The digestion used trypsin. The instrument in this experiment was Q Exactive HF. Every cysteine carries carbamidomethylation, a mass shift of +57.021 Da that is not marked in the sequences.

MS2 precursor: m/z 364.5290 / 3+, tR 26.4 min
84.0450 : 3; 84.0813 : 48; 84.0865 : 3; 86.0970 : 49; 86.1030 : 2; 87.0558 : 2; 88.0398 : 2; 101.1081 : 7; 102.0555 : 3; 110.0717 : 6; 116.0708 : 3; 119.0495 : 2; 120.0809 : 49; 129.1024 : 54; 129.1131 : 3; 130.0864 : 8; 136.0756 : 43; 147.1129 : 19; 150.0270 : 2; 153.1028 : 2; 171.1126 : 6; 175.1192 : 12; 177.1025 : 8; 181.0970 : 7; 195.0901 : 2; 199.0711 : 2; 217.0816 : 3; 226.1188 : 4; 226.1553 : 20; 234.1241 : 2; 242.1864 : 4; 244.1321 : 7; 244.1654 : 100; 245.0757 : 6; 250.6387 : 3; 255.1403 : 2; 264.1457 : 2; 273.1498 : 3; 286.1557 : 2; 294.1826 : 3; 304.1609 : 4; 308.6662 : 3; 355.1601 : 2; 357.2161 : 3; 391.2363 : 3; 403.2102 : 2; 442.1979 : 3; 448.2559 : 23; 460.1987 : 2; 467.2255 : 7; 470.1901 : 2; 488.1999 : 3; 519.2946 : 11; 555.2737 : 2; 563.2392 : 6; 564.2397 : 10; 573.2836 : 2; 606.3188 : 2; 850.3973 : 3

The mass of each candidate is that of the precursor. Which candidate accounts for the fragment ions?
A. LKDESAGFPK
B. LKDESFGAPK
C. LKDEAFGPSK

LKDESAGFPK, option A. Number of matched b and y ions: 10 for A, 8 for B and 5 for C.

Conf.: very strong, 99%
Ion assignments: y1 = 147.1129, y2 = 244.1654, y3 = 391.2363, y4 = 448.2559, y5 = 519.2946, y6 = 606.3188, y8 = 850.3973, b2 = 242.1864, b3 = 357.2161, b5 = 573.2836, y1-H2O = 129.1024, y1-NH3 = 130.0864, y2-H2O = 226.1553, b5-H2O = 555.2737, internal-ES-H2O = 199.0711, internal-ES = 217.0816, internal-DE = 245.0757, imm(E-H2O) = 84.0450, imm(K-NH3) = 84.0813, imm(L/I) = 86.0970, imm(D) = 88.0398, imm(K) = 101.1081, imm(E) = 102.0555, imm(F) = 120.0809